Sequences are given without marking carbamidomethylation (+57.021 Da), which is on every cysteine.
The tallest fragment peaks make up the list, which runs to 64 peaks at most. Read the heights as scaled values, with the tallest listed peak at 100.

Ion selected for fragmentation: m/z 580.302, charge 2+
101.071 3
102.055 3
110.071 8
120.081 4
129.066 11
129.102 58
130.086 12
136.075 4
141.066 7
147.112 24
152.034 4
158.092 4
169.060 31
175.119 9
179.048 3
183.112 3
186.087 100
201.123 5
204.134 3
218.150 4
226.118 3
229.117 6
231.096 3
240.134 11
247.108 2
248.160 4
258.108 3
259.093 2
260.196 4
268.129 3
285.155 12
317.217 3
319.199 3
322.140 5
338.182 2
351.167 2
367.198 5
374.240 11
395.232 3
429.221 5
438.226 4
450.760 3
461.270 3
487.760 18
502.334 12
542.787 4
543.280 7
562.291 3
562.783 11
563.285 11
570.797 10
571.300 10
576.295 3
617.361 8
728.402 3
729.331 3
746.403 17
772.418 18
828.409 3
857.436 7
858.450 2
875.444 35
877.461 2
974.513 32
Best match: GQVEEDKGGIK
Confidence in the match: 99%
Chemical formula: C48H82N14O19; Monoisotopic mass: 1158.5881 Da; Matched intensity: 72%; Backbone bonds with an ion: 9 of 10; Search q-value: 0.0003; Neutral mass: 1158.589 Da; Order taken from the database: G1-Q2
Fragment assignments: imm(Q) = 101.071, imm(E) = 102.055, y1-H2O = 129.102, y1-NH3 = 130.086, y1 = 147.112, a2 = 158.092, b2-NH3 = 169.060, b2 = 186.087, int VE-CO = 201.123, int VE = 229.117, int EE-CO = 231.096, int EE = 259.093, y2 = 260.196, b3-NH3 = 268.129, b3 = 285.155, y3 = 317.217, y4 = 374.240, y8-H2O 2+ = 429.221, y8 2+ = 438.226, y9 2+ = 487.760, y5 = 502.334, y10-H2O 2+ = 542.787, y10-NH3 2+ = 543.280, p-H2O 2+ = 571.300, y6 = 617.361, y7 = 746.403, y8-H2O = 857.436, y8 = 875.444, y9 = 974.513

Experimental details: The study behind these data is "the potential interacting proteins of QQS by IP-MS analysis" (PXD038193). Derived from Arabidopsis thaliana. Sample details: material: anthers; time: flower stage 12-15; genotype: wild type; extract: anti-FLAG immunoprecipitation. The protease here was trypsin. Acquisition: HCD on LTQ.